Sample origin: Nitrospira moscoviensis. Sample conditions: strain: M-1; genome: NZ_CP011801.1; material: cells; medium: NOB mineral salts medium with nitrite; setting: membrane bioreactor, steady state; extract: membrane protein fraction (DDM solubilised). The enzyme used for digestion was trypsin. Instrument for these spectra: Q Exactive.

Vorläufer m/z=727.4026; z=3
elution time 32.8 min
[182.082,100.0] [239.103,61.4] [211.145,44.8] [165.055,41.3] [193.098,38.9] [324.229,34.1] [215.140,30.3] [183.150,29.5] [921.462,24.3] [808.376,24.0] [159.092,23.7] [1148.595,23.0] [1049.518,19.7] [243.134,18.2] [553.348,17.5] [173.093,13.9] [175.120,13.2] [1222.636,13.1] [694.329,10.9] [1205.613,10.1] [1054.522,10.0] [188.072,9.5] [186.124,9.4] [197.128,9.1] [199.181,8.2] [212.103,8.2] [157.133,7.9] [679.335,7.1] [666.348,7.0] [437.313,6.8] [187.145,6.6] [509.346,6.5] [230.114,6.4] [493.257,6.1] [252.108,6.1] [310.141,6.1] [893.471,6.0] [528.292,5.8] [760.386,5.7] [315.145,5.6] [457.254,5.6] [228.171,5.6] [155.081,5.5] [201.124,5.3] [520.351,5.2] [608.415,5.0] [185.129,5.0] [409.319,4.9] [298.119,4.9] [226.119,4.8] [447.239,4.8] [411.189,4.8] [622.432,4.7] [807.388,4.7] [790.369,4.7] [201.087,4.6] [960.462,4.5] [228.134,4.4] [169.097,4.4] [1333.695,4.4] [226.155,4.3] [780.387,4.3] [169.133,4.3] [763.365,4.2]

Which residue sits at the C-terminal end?
Y, that is, tyrosine.

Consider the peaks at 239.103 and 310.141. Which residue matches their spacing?
Difference 71.038, in line with alanine (A) (residue mass 71.037).

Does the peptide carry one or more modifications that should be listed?
No, none to report.

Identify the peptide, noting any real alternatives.
LEWQHNIQVGKPLLLTAGY 99%

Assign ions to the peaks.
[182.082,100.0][y(1)] [239.103,61.4][y(2)] [211.145,44.8][int(PL)] [165.055,41.3][none] [193.098,38.9][none] [324.229,34.1][int(PLL)] [215.140,30.3][a(2)] [183.150,29.5][int(PL-CO)] [921.462,24.3][b(7)] [808.376,24.0][b(6)] [159.092,23.7][Imm-W] [1148.595,23.0][b(9)] [1049.518,19.7][b(8)] [243.134,18.2][b(2)] [553.348,17.5][none] [173.093,13.9][int(TA)] [175.120,13.2][none] [1222.636,13.1][none] [694.329,10.9][b(5)] [1205.613,10.1][b(10)] [1054.522,10.0][none] [188.072,9.5][none] [186.124,9.4][int(GK)] [197.128,9.1][none] [199.181,8.2][none] [212.103,8.2][int(TAG-H2O)] [157.133,7.9][none] [679.335,7.1][none] [666.348,7.0][none] [437.313,6.8][int(PLLL)] [187.145,6.6][none] [509.346,6.5][none] [230.114,6.4][int(TAG)] [493.257,6.1][int(QHNI)] [252.108,6.1][int(HN)] [310.141,6.1][y(3)] [893.471,6.0][a(7)] [528.292,5.8][none] [760.386,5.7][none] [315.145,5.6][int(WQ)] [457.254,5.6][none] [228.171,5.6][none] [155.081,5.5][int(TA-H2O)] [201.124,5.3][none] [520.351,5.2][none] [608.415,5.0][none] [185.129,5.0][none] [409.319,4.9][none] [298.119,4.9][none] [226.119,4.8][none] [447.239,4.8][none] [411.189,4.8][y(4)] [622.432,4.7][none] [807.388,4.7][none] [790.369,4.7][b(6)-H2O] [201.087,4.6][none] [960.462,4.5][none] [228.134,4.4][int(NI)] [169.097,4.4][none] [1333.695,4.4][b(11)] [226.155,4.3][int(KP)] [780.387,4.3][a(6)] [169.133,4.3][none] [763.365,4.2][none]

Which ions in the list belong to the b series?
b2, b5, b6, b7, b8, b9, b10 and b11.

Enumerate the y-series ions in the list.
y1, y2, y3 and y4.

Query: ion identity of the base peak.
m/z 182.082 is assigned as y(1), that is, the last residue (Y), charge 1+.